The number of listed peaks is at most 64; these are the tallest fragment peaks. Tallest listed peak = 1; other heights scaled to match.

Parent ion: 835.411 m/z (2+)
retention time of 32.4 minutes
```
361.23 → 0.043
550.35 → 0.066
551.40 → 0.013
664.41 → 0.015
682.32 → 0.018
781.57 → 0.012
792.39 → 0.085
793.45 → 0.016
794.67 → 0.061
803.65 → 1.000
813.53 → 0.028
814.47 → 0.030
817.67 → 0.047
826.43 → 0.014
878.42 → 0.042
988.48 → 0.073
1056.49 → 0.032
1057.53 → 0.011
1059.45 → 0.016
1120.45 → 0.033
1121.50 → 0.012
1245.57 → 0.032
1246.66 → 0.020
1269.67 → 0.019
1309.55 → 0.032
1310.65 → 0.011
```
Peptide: SVLIDLEPGTM[+15.9949]DSVR + a sodium ion in place of a proton (+21.982 Da) (site open) [0.40]
Peak identities:
b7 792.39
b5 550.35
y3 361.23
y8 878.42
y10 1120.45
b12 1309.55
b7 M+1 793.45
b5 M+1 551.40
y10 M+1 1121.50
b12 M+1 1310.65

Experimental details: The sample was prepared from Trypanosoma brucei. The protease used was trypsin. Instrument = LTQ Orbitrap; fragmentation = CID. Fragment tolerance: 0.5 m/z.